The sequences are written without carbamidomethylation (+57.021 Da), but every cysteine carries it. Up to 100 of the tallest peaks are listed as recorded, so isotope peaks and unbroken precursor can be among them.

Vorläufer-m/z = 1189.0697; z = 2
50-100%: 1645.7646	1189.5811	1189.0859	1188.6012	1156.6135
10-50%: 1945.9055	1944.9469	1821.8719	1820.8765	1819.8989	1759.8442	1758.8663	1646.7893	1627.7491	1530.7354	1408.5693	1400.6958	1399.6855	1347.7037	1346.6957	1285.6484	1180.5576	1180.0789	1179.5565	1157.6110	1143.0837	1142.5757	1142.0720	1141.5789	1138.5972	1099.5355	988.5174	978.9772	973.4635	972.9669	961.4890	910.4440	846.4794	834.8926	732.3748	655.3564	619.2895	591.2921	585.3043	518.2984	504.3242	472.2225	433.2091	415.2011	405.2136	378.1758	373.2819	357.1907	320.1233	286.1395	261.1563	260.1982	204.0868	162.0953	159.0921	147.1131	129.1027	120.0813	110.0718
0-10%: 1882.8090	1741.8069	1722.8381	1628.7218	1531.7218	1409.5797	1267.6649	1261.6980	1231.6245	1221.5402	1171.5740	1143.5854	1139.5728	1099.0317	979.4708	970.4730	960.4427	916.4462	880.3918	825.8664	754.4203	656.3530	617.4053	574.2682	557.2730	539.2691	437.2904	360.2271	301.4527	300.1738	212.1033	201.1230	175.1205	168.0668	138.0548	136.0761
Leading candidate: FDGLWIDMNEPASFVHGTVGGK 0.99
Precursor error: +1.7 ppm; Matched intensity: 50%; Backbone bonds with an ion: 15 of 21; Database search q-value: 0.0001; Observed mass: 2376.125 Da; Order not fixed by the main ion series: F1-G3, P11-A12, S13-F14, G17-T18
What each peak is:
  147.1131 y1
  261.1563 y3
  360.2271 y4
  518.2984 y6
  655.3564 y7
  754.4203 y8
  988.5174 y10
  1156.6135 y12
  1285.6484 y13
  1399.6855 y14
  1530.7354 y15
  1645.7646 y16
  1758.8663 y17
  1944.9469 y18
  972.9669 y18^2
  320.1233 b3
  433.2091 b4
  619.2895 b5
  732.3748 b6
  1221.5402 b10
  129.1027 y1-H2O
  1138.5972 y12-H2O
  1139.5728 y12-NH3
  1267.6649 y13-H2O
  1627.7491 y16-H2O
  1628.7218 y16-NH3
  1741.8069 y17-NH3
  415.2011 b4-H2O
  960.4427 b8-H2O
  405.2136 a4
  591.2921 a5
  1180.0789 prec-H2O^2
  1180.5576 prec-NH3^2
  201.1230 TV internal
  286.1395 DGL internal
  300.1738 LW internal
  357.1907 GLW internal
  472.2225 DGLW internal
  110.0718 immonium H
  120.0813 immonium F
  159.0921 immonium W
  973.4635 y18^2 iso1
  1157.6110 y12 iso1
  1400.6958 y14 iso1

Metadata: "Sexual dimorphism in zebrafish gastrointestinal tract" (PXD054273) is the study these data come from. The biological source of the sample is Danio rerio. GI tract homogenized in 1% SDS with sonication; proteins run ~2 cm into 12% SDS-PAGE, in-gel reduction, alkylation and trypsin digestion; peptides extracted with formic acid/acetonitrile; label-free LC-MS/MS on Q Exactive HF. Conditions of this sample: material: gastrointestinal tract. The protease here was trypsin. Setup: Q Exactive HF, HCD.